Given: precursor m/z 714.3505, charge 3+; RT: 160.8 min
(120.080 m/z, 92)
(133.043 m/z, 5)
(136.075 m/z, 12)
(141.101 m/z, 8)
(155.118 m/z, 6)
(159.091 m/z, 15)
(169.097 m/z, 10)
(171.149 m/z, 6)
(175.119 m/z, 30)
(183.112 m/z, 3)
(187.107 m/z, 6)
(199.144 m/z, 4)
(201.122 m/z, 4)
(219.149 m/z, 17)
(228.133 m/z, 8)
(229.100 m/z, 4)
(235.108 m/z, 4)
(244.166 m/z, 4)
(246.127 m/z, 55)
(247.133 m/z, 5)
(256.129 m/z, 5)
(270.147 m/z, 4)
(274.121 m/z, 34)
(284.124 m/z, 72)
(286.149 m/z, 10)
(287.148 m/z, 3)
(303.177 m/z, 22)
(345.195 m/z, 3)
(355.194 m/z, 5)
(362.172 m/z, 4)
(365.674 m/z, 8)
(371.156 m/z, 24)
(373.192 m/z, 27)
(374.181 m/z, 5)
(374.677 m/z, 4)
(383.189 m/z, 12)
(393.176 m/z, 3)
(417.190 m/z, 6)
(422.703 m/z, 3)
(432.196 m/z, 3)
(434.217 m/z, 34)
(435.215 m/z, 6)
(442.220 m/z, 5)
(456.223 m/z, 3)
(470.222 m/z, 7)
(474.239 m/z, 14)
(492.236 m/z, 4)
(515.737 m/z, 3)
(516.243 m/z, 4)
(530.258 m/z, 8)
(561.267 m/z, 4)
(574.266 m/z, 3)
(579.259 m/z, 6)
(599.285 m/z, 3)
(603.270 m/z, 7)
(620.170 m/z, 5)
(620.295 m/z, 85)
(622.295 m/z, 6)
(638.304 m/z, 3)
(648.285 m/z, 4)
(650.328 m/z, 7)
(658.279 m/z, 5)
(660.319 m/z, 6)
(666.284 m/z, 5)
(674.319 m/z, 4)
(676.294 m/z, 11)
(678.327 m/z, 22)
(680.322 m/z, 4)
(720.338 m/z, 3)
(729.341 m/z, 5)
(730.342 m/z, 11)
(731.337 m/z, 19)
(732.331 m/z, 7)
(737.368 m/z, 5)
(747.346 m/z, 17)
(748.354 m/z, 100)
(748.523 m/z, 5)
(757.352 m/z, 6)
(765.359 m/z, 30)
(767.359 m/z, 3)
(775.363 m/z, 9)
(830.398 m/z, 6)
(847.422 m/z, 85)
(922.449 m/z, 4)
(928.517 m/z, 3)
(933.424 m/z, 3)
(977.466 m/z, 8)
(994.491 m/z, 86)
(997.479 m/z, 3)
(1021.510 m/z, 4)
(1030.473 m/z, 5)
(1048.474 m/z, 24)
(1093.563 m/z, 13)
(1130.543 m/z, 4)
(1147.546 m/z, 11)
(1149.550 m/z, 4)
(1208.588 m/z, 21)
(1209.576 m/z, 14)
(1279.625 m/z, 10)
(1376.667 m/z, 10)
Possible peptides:
  C(+57.02)LVTGFSPADVFVQWMQR (0.99)
Mods: carbamidomethylation on C1; Calculated mass: 2140.0234 Da; Mass error: +2.9 ppm; Intensity explained: 79%; Bond coverage: 15 of 17; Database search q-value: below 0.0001; Measured neutral mass: 2140.030 Da; Cleavage: one end was not made by the enzyme; Order not fixed by the main ion series: C1-L2, G5-F6
Peaks accounted for:
mz,ion
748.354,y5
120.080,immonium F
994.491,y7
620.295,y4
847.422,y6
284.124,int. PAD
246.127,a2
274.121,b2
434.217,y3
175.119,y1
765.359,b7
373.192,b3
371.156,int. SPAD
1048.474,b10
678.327,b6
303.177,y2
1208.588,y9
747.346,b7-H2O
159.091,immonium W
474.239,b4
1093.563,y8
383.189,int. PADV
1147.546,b11
1279.625,y10
286.149,y2-NH3
1376.667,y11
169.097,int. PA
228.133,int. VQ
530.258,int. PADVF
977.466,y7-NH3
141.101,int. PA-CO
650.328,a6
603.270,y4-NH3
417.190,y3-NH3
660.319,b6-H2O
830.398,y6-NH3
133.043,a1
737.368,a7
1030.473,b10-H2O
256.129,int. SPA
201.122,int. VT
362.172,int. DVF
235.108,int. FS
374.677,y5^2+
680.322,y11-NH3^2+
393.176,int. TGFS
456.223,b4-H2O
345.195,a3
183.112,int. VT-H2O

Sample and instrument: The sample was sourced from Homo sapiens. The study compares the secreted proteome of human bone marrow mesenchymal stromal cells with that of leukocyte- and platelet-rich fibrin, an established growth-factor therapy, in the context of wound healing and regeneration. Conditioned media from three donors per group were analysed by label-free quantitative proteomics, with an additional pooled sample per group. Conditions of this sample: material: L-PRF conditioned medium; extract: conditioned medium, 3 kDa ultrafiltration. Enzyme used for proteolysis: trypsin. Fragmentation: HCD; instrument: LTQ Orbitrap Elite.